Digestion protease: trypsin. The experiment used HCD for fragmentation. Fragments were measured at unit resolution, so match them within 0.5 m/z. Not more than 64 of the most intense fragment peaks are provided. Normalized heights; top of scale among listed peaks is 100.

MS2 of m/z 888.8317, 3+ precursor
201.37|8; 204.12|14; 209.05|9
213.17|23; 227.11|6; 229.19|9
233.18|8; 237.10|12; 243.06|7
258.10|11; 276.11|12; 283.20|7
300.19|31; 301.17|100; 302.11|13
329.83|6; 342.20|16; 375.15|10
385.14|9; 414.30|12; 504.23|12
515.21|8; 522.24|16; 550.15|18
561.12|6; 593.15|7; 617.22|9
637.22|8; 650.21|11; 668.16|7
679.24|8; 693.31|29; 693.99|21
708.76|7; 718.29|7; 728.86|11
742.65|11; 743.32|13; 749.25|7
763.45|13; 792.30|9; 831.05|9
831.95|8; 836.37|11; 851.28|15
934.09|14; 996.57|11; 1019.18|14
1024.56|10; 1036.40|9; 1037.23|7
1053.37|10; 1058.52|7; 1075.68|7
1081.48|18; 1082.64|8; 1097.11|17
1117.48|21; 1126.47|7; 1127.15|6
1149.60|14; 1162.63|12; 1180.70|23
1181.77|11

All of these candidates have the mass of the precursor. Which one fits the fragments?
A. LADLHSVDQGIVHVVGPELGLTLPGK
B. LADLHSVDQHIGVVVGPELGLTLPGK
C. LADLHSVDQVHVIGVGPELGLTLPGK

A
Count the b and y ions that match: 24 for A, 22 for B and 20 for C.

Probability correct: 0.99
Assignments: {"y3+": 301.17, "b3+": 300.19, "b13++": 693.31, "y12+": 1180.70, "y11+": 1081.48, "b5+": 550.15, "a5+": 522.24, "b8+ or y25+++": 851.28, "b18++": 934.09, "y2+": 204.12, "b20++": 1019.18, "b11+": 1149.60, "y12-H2O+": 1162.63, "y4+": 414.30, "b5++": 276.11, "y12+ iso1": 1181.77, "y10+": 1024.56, "b10+": 1036.40, "b15++": 792.30, "y5+": 515.21, "b6+": 637.22, "y11+ iso1": 1082.64, "y14++": 708.76, "b10+ iso1": 1037.23, "b7-H2O+": 718.29, "y3-H2O+": 283.20, "b21++": 1075.68}